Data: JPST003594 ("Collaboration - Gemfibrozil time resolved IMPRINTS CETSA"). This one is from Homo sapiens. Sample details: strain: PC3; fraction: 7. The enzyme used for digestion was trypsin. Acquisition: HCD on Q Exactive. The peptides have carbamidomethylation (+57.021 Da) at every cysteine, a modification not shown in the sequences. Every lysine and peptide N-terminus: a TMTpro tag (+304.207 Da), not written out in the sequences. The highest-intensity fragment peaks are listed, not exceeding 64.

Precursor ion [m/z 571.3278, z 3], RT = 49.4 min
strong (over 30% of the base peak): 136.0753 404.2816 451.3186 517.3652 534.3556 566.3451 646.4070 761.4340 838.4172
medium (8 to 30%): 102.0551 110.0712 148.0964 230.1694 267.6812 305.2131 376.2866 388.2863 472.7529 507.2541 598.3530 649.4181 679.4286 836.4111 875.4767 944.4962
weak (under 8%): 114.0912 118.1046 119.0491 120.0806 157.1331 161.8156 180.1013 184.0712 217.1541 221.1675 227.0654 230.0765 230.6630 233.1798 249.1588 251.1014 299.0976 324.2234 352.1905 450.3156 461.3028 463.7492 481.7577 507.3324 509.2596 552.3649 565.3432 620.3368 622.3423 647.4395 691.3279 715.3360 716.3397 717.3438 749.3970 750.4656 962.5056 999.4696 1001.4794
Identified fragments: y(1) (451.3186), y(2) (566.3451), y(3) (679.4286), y(4) (750.4656), b(1) (404.2816), b(2) (517.3652), b(3) (646.4070), b(4) (761.4340), b(5) (875.4767), b(6) (962.5056), b(6)-18 (944.4962), a(1) (376.2866), DN internal (230.0765), imm(E) (102.0551), tag ion (305.2131)
Putative peptide: VLEDNSALDK [high]
Modifications: only the fixed ones | Formula: C62[13C]14H128N14[15N]4O25 | Mass error: -1.9 ppm | Cleavages seen: 9 of 9 | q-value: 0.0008 | Protein match: Dipeptidyl peptidase 4 (DPP4, P27487) | Residues: 493-502 | Protein's organism: Homo sapiens | Residues the ladder does not order: none